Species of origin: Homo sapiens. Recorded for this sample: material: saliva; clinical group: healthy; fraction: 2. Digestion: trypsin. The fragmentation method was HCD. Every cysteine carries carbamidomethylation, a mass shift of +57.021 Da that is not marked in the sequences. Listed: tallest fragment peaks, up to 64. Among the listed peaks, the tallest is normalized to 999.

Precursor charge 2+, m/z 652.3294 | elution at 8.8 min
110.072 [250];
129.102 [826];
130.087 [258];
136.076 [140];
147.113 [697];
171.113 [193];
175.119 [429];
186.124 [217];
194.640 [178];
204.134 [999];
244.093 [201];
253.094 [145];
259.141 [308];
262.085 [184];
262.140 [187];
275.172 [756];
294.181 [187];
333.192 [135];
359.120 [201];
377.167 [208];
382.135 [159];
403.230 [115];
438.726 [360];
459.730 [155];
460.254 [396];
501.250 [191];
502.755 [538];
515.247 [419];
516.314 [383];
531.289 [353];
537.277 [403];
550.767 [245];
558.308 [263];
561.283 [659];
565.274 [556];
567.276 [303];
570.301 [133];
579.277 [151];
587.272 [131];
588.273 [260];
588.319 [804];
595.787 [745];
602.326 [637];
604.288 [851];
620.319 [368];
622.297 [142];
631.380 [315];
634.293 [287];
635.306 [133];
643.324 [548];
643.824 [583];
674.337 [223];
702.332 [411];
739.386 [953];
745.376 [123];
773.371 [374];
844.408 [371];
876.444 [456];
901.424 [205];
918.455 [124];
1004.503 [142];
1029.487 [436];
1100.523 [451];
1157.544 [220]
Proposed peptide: LGQ[Deamidated]GAHHAAGQAGK
Match probability: 99%
Elemental formula: C54H86N20O18
Precursor error: +1.0 ppm
Bonds covered: 12 of 13
Source protein: Suprabasin (SBSN, Q6UWP8)
Measured neutral mass: 1302.644 Da
Order taken from the database: G4-A5
Ion assignments: 110.072 imm(H), 129.102 y1-H2O, 130.087 y1-NH3, 147.113 y1, 171.113 b2, 186.124 y2-H2O, 204.134 y2, 244.093 internal-GQ[Deamidated]G, 275.172 y3, 403.230 y4, 438.726 y9²⁺, 460.254 y5, 502.755 y11²⁺, 515.247 b11²⁺, 531.289 y6, 537.277 a6, 550.767 b12²⁺, 565.274 b6, 567.276 y12²⁺, 579.277 b13²⁺, 587.272 y13-NH3²⁺, 595.787 y13²⁺, 602.326 y7, 643.324 p-H2O²⁺, 643.824 p-H2O²⁺+i, 674.337 a7, 702.332 b7, 739.386 y8, 745.376 a8, 773.371 b8, 844.408 b9, 876.444 y9, 901.424 b10, 1004.503 y11, 1029.487 b11, 1100.523 b12, 1157.544 b13